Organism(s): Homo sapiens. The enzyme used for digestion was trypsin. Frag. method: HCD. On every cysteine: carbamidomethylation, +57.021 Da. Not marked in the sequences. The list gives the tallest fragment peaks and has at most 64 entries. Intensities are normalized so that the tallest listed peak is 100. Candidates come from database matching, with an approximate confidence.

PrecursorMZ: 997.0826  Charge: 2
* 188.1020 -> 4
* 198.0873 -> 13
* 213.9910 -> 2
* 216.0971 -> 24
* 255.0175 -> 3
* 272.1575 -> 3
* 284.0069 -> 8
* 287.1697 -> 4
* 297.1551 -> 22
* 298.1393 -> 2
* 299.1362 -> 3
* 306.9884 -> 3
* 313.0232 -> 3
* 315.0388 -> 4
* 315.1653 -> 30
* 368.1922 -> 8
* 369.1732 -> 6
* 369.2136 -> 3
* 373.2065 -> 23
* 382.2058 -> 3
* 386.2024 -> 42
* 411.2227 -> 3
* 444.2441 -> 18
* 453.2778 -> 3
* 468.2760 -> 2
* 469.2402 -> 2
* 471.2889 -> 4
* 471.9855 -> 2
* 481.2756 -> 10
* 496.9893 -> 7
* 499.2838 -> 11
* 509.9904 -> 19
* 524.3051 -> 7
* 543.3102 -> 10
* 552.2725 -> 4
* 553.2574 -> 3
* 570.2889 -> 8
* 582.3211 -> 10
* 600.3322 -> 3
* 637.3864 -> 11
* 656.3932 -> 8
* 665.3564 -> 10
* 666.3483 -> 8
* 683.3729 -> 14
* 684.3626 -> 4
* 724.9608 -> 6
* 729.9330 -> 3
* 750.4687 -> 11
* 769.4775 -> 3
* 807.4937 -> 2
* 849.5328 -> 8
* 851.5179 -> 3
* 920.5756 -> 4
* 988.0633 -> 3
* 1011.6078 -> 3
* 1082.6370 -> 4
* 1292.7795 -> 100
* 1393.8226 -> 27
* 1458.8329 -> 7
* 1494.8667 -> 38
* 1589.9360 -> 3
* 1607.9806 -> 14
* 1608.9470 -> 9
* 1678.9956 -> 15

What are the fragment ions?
{"373.2065": "y3", "444.2441": "y4", "543.3102": "y5", "656.3932": "y6", "769.4775": "y7", "1011.6078": "y9", "1082.6370": "y10", "1292.7795": "y12", "1393.8226": "y13", "1494.8667": "y14", "1678.9956": "y16", "216.0971": "b2", "315.1653": "b3", "386.2024": "b4", "499.2838": "b5", "600.3322": "b6", "1589.9360": "y15-H2O", "198.0873": "b2-H2O", "297.1551": "b3-H2O", "298.1393": "b3-NH3", "368.1922": "b4-H2O", "369.1732": "b4-NH3", "481.2756": "b5-H2O", "582.3211": "b6-H2O", "683.3729": "b7-H2O", "684.3626": "b7-NH3", "188.1020": "a2", "287.1697": "a3", "471.2889": "a5", "988.0633": "precursor-H2O 2+", "272.1575": "internal TVA", "411.2227": "internal PIAE", "524.3051": "internal PIAEL", "637.3864": "internal PIAELL"}

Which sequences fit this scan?
NTVALTTPIAELLIVAPEK, probability 0.99

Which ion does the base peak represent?
m/z 1292.7795 represents y12, namely the last 12 residues (PIAELLIVAPEK), charge 1+.

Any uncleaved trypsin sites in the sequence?
Count: 0.

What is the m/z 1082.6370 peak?
Peak m/z 1082.6370 -> y10: the last 10 residues (AELLIVAPEK), charge 1+.